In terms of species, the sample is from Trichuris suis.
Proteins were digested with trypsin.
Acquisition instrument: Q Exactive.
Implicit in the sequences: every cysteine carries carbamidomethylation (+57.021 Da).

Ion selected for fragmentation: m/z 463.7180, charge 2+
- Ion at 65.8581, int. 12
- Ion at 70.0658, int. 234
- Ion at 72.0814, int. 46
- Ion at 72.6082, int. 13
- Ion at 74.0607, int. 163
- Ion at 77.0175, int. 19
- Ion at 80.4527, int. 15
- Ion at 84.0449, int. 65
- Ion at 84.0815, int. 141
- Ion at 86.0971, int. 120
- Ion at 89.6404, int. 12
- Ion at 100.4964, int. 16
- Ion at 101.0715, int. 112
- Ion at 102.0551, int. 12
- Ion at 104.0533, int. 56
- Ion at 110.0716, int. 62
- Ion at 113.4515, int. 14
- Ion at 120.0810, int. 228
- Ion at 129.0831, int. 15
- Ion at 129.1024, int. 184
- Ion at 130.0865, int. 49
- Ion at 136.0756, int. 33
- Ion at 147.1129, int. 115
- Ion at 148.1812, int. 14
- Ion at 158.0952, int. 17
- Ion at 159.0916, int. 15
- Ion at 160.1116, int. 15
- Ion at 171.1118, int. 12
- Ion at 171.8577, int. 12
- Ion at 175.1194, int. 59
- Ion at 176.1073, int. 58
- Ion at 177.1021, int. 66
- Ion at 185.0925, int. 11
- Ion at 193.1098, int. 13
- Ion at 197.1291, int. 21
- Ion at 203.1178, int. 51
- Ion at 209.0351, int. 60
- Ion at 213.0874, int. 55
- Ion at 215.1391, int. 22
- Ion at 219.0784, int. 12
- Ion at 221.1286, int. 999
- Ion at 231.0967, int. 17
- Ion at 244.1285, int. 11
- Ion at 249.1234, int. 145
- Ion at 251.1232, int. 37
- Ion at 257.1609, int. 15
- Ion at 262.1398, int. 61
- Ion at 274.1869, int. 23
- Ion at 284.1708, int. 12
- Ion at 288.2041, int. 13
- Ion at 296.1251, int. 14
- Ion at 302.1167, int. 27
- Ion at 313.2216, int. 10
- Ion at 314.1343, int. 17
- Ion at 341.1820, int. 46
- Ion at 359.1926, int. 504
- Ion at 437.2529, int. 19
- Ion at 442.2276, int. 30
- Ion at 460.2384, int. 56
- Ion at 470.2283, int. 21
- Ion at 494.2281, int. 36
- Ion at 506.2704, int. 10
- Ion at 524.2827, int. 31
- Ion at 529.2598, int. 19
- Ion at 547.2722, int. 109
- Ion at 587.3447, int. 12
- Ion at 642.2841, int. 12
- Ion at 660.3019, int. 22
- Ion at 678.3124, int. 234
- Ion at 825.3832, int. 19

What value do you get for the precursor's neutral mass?
Neutral mass = 2 × (m/z − 1.00728) = 925.421 Da.

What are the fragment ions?
imm. P	70.0658
a1	74.0607
imm. K-NH3	84.0815
imm. M	104.0533
imm. F	120.0810
y1-H2O	129.1024
y1-NH3	130.0865
y1	147.1129
internal-PD-CO	185.0925
internal-PD	213.0874
internal-MS	219.0784
a2	221.1286
y2-H2O	244.1285
b2	249.1234
y2	262.1398
internal-TPD-H2O	296.1251
internal-TPD	314.1343
y3-H2O	341.1820
y3	359.1926
y4-H2O	442.2276
y4	460.2384
y5-H2O	529.2598
y5	547.2722
y6-H2O	660.3019
y6	678.3124
y7	825.3832

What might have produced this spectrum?
1) TFMSTPDK (confidence 99%)

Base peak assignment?
You are looking at a2 at m/z 221.1286, which corresponds to the first 2 residues (TF), charge 1+, minus CO.

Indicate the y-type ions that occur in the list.
y1, y2, y3, y4, y5, y6 and y7.

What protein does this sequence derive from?
phosphoenolpyruvate carboxykinase (GTP) (M513_02015, A0A085MIT4), residues 106 to 113.